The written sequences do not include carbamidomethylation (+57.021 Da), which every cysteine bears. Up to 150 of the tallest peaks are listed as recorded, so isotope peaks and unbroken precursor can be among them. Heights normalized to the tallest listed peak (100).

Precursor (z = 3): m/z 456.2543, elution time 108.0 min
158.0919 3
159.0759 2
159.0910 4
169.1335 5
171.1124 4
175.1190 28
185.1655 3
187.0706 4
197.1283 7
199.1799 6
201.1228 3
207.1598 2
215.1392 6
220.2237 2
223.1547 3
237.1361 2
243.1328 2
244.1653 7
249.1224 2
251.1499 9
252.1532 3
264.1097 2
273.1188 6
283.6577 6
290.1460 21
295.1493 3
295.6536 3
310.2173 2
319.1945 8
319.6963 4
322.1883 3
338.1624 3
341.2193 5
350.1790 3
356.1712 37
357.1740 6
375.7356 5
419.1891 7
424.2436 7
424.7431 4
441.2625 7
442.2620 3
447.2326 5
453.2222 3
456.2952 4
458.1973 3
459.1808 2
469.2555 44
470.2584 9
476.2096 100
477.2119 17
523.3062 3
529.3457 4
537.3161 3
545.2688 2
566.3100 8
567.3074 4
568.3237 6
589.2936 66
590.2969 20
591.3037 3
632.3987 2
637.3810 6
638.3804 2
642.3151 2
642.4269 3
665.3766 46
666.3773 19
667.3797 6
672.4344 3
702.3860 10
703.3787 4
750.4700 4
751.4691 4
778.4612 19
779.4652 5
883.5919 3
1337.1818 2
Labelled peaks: 175.1190 = y1, 290.1460 = y2, 419.1891 = y3, 476.2096 = y4, 589.2936 = y5, 295.1493 = y5 2+, 356.1712 = b3, 469.2555 = b4, 566.3100 = b5, 283.6577 = b5 2+, 665.3766 = b6, 778.4612 = b7, 158.0919 = y1-NH3, 273.1188 = y2-NH3, 458.1973 = y4-H2O, 459.1808 = y4-NH3, 338.1624 = b3-H2O, 441.2625 = a4, 637.3810 = a6, 750.4700 = a7, 159.0759 = internal-GE-CO, 169.1335 = internal-PV-CO, 171.1124 = internal-LG, 187.0706 = internal-GE, 197.1283 = internal-PV, 223.1547 = internal-HL-CO, 251.1499 = internal-HL, 322.1883 = internal-AHL, 252.1532 = internal-HL isotope, 357.1740 = b3 isotope, 442.2620 = a4 isotope, 470.2584 = b4 isotope, 477.2119 = y4 isotope, 590.2969 = y5 isotope, 591.3037 = y5 2nd isotope, 638.3804 = a6 isotope, 666.3773 = b6 isotope, 667.3797 = b6 2nd isotope, 751.4691 = a7 isotope, 779.4652 = b7 isotope
Assignment: FAHLPVILGEDR [99%]
PTMs: none | Chemical formula: C63H99N17O17 | Calculated mass: 1365.7405 Da | Error: +0.4 ppm | Share of listed intensity explained: 79% | Backbone bonds with an ion: 9 of 11 | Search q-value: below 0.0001 | Source protein: Glutamate--tRNA ligase (gltX, O67271) | Order taken from the database: F1-H3

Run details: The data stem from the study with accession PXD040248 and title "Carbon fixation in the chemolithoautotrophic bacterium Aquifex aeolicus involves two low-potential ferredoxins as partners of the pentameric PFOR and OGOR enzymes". This one is from Aquifex aeolicus. Protease for the digest: trypsin. Mass spectrometer: Q Exactive. Fragmentation method: HCD.